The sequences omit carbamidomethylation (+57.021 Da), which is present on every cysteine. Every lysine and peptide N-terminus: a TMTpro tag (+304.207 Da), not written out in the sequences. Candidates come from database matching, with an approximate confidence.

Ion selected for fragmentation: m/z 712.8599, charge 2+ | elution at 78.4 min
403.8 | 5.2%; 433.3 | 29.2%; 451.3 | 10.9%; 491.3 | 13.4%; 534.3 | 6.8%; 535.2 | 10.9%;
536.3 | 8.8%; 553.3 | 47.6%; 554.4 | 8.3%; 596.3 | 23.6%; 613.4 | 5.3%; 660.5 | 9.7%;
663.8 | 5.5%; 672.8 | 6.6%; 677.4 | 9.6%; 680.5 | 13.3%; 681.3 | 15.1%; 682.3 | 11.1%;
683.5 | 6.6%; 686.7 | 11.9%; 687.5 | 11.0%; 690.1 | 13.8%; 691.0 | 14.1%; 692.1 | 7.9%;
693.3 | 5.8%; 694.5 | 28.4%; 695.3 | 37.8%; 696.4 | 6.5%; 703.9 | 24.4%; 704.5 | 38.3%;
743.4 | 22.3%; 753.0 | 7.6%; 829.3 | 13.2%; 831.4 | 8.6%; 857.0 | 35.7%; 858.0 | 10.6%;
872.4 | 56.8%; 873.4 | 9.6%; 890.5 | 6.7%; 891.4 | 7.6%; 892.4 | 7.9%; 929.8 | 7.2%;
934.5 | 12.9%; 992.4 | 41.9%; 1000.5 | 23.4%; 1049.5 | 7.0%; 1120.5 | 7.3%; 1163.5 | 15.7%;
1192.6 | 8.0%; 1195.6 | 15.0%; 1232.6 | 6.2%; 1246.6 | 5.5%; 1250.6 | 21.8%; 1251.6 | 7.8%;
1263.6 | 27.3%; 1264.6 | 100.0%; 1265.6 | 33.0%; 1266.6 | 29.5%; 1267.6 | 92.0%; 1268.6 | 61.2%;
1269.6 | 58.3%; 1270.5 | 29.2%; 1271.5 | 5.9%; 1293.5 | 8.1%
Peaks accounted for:
mz,ion
553.3,y4
682.3,y5
829.3,y6
992.4,y7
433.3,b1
596.3,b2
743.4,b3
872.4,b4
1000.5,b5
1163.5,b6
1250.6,b7
535.2,y4-H2O
1232.6,b7-H2O
703.9,precursor-H2O 2+
554.4,y4 isotope
873.4,b4 isotope
1251.6,b7 isotope
Best hit: QYFEQYSR (confident, 99%)
Elemental formula: C59[13C]7H94N14[15N]2O19 | Calculated monoisotopic mass: 1423.7057 Da | Cleavages seen: 7 of 7 | Source protein: Tight junction protein 1 (TJP1, Q07157) | Measured neutral mass: 1423.705 Da | Stretches of unproven order: none

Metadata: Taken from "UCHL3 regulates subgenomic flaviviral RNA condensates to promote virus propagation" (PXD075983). The biological source of the sample is Homo sapiens. Protease used: trypsin. Fragmentation was carried out by CID, with Q Exactive HF as the instrument. Low-resolution MS/MS; allow 0.5 m/z on fragment masses.